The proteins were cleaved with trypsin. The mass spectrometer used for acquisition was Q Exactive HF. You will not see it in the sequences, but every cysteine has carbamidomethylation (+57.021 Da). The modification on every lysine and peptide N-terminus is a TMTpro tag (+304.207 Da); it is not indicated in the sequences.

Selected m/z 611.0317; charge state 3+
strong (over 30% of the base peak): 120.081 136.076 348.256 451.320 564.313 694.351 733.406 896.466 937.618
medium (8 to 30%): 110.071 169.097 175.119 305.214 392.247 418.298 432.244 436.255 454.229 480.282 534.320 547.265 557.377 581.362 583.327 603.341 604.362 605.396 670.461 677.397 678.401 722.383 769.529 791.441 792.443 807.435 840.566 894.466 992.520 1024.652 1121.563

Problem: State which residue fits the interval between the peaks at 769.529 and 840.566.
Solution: With a residue mass of 71.037, alanine (A) matches the gap of 71.037.

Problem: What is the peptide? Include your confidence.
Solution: AGTCLSPAVIVGLLR
Assignment confidence: 99%

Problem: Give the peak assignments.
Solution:
m/z 175.119: y1+
m/z 557.377: y5+
m/z 670.461: y6+
m/z 769.529: y7+
m/z 840.566: y8+
m/z 937.618: y9+
m/z 1024.652: y10+
m/z 534.320: b3+
m/z 694.351: b4+
m/z 807.435: b5+
m/z 894.466: b6+
m/z 348.256: a1+
m/z 305.214: intact tag

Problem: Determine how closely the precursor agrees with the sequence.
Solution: theoretical_mz=611.0313; error=+0.6 ppm.